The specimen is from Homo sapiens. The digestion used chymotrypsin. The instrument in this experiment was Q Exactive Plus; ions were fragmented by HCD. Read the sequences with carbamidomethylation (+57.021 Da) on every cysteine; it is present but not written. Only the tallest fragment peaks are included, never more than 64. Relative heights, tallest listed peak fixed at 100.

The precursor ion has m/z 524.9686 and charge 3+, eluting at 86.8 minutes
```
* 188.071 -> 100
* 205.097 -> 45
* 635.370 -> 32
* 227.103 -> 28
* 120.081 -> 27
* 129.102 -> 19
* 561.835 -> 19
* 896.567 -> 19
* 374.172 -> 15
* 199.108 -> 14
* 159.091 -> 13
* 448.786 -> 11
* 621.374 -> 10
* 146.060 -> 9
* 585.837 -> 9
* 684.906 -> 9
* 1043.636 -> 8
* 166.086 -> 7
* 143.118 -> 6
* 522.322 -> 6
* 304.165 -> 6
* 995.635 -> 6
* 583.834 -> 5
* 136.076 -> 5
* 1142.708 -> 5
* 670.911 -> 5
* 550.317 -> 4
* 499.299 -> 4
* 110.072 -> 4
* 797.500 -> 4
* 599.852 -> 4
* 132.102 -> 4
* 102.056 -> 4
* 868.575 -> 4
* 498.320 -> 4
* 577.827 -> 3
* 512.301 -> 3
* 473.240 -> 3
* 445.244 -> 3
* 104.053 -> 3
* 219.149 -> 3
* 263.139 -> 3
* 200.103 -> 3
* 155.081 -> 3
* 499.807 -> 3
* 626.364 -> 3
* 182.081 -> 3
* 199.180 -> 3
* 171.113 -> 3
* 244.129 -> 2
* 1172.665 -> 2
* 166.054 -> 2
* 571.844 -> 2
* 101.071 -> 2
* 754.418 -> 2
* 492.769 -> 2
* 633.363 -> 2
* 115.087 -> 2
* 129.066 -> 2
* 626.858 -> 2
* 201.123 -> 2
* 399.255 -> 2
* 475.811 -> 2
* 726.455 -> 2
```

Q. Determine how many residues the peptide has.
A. It has 13 residues.

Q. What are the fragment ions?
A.
205.10: y1
304.17: y2
499.30: b4
726.46: b6
797.50: b7
399.26: b7(2+)
896.57: b8
448.79: b8(2+)
561.84: b10(2+)
635.37: b11(2+)
684.91: b12(2+)
120.08: b2-17(2+)
626.36: b11-18(2+)
626.86: b11-17(2+)
868.58: a8
374.17: int(PEF)
473.24: int(VPEF)
102.06: immonium E
159.09: immonium W

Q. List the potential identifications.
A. RVKDKVAVPEFVW 99%

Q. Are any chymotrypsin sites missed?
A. Count: 1. Location: after F11.

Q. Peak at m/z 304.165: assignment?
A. For m/z 304.165, the assignment is y2: the last 2 residues (VW), charge 1+.

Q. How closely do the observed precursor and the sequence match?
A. Against the calculated m/z of 524.9681, the error is +1.0 ppm.